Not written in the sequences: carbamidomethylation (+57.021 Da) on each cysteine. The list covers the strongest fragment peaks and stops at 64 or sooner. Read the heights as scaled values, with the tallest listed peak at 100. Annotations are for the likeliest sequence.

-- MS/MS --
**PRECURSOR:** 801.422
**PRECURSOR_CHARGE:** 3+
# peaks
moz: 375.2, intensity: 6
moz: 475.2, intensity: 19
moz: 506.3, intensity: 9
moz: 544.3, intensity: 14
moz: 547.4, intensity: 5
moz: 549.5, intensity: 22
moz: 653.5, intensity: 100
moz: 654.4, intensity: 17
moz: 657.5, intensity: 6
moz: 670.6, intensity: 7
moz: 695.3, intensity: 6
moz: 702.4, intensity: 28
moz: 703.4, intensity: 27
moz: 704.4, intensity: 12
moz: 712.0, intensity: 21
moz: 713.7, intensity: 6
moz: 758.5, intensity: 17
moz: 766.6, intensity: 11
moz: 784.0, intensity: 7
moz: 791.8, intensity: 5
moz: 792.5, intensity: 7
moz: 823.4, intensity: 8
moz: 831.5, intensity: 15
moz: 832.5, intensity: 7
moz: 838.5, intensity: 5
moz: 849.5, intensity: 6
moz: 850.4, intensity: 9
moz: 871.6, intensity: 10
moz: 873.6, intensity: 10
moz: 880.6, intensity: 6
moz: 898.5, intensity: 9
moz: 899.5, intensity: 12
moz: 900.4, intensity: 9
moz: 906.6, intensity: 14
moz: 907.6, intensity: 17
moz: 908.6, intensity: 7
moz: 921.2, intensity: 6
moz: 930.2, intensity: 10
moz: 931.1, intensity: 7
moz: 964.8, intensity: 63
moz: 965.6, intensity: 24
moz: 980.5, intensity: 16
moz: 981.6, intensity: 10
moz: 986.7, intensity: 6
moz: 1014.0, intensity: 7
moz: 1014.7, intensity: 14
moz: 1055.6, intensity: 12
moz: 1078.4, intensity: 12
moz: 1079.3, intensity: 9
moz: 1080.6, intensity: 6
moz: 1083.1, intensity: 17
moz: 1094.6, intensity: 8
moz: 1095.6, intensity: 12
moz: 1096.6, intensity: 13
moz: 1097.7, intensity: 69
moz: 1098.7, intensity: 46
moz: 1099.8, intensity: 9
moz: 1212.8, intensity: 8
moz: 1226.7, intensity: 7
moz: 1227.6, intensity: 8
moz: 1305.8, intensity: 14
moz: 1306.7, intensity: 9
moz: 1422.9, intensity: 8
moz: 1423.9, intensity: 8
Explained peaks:
m/z 657.5: y5
m/z 758.5: y6 +T
m/z 871.6: y7 +L
m/z 1097.7: y9 +PE
m/z 549.5: y9²⁺
m/z 1212.8: y10 +D
m/z 1422.9: y12 +PL
m/z 712.0: y12²⁺
m/z 964.8: y17²⁺
m/z 1014.0: y18²⁺ +V
m/z 1078.4: y19²⁺ +K
m/z 475.2: b4
m/z 980.5: b9
m/z 1305.8: b12 +PLD
m/z 653.5: b12²⁺
m/z 766.6: b14²⁺ +PE
m/z 873.6: b16²⁺ +LT
m/z 930.2: b17²⁺ +I
m/z 986.7: b18²⁺ +L
m/z 1080.6: y9-NH3
m/z 921.2: b17-H2O²⁺
m/z 544.3: y4 or a5
m/z 981.6: b9 M+1
m/z 1098.7: y9 M+1
m/z 1306.7: b12 M+1
m/z 1423.9: y12 M+1
Potential peptides:
1. SCKVPGVHDPLDPELTILQQR: 99%
PTMs: only the fixed ones | Chemical formula: C104H172N30O33S | Theoretical neutral mass: 2401.2424 Da | Cleavages seen: 11 of 20 | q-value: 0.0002 | Protein match: LciB (Pmp1, Q0ZAI6) | Location: 222-242 | Organism: Chlamydomonas reinhardtii | Observed mass: 2401.244 Da | Residues the ladder does not order: S1-C2, P5-D9, P10-L11, P13-E14, Q19-R21

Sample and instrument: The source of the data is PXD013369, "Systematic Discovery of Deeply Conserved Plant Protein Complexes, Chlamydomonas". Species: Chlamydomonas reinhardtii. Recorded for this sample: run type: fraction series; strain: UTEX 2337 (cell wall-less); material: whole cells; extract: nuclear extract (CelLytic PN kit); method: size exclusion fractionation (BioSep-SEC-s4000), Orbitrap Fusion; fraction: 27. Digestion of the proteins employed trypsin. Fragment masses are of low resolution, good to about 0.5 m/z.